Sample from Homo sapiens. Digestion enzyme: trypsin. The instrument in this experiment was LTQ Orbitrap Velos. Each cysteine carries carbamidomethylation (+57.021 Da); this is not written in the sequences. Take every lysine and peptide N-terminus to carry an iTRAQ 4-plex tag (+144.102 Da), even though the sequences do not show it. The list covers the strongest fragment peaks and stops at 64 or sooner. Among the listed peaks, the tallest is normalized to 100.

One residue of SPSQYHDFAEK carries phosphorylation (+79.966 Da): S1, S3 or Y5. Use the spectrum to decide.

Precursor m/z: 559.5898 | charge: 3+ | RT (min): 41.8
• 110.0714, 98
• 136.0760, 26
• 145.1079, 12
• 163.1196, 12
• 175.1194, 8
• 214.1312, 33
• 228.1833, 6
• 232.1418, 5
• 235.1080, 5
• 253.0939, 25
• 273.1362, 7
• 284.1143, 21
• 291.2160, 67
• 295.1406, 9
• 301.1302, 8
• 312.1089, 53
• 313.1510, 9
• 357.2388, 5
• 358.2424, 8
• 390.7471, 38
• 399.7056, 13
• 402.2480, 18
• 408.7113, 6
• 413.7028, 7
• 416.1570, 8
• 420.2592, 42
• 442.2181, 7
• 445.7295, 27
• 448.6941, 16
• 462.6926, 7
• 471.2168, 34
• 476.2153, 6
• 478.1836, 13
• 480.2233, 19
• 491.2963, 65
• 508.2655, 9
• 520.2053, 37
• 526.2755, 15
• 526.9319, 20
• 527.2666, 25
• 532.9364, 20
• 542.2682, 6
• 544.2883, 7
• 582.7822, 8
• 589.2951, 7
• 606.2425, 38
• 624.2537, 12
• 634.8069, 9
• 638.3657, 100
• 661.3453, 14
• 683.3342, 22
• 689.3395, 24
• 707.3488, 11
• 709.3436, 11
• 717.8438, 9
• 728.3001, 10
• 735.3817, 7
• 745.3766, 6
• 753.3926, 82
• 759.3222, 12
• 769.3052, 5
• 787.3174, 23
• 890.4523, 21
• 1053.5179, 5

When tested against b1 at 312.1089, y9++ at 634.8069 and y10++ at 683.3342, the placement at S1 holds and the placement at S3 does not. b1 at 312.1089, b4 at 624.2537 and y10++ at 683.3342: consistent with S1, not with Y5. The answer is S1, corresponding to S[Phospho]PSQYHDFAEK.

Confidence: confident, 99%
Interpreted peaks: 110.0714 [imm(H)] | 136.0760 [imm(Y)] | 145.1079 [tag ion] | 253.0939 [int(HD)] | 273.1362 [int(YH-CO)] | 284.1143 [a1] | 291.2160 [y1] | 295.1406 [int(PSQ-H2O)] | 301.1302 [int(YH)] | 312.1089 [b1] | 313.1510 [int(PSQ)] | 402.2480 [y2-H2O] | 413.7028 [b6-H3PO4++] | 416.1570 [int(YHD)] | 420.2592 [y2] | 445.7295 [y6++] | 462.6926 [b6++] | 471.2168 [b7-H3PO4++] | 476.2153 [int(PSQY)] | 478.1836 [b3-H2O] | 491.2963 [y3] | 520.2053 [b7++] | 526.2755 [b4-H3PO4] | 526.9319 [precursor-H3PO4+++] | 527.2666 [y7++] | 582.7822 [y8-NH3++] | 606.2425 [b4-H2O] | 624.2537 [b4] | 634.8069 [y9++] | 638.3657 [y4] | 683.3342 [y10++] | 689.3395 [b5-H3PO4] | 728.3001 [int(PSQYHD)] | 735.3817 [y5-H2O] | 753.3926 [y5] | 759.3222 [a5] | 769.3052 [b5-H2O] | 787.3174 [b5] | 890.4523 [y6] | 1053.5179 [y7]